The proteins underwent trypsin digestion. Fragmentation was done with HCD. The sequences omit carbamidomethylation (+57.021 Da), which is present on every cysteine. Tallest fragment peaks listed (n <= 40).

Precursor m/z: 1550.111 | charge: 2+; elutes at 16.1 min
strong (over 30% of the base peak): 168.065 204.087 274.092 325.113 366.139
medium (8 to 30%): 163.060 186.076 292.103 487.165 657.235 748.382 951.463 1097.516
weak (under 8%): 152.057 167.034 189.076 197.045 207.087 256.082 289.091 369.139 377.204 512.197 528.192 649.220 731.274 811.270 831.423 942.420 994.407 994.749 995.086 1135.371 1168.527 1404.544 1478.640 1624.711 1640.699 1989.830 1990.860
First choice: no peptide assigned
Neutral mass: 3098.207 Da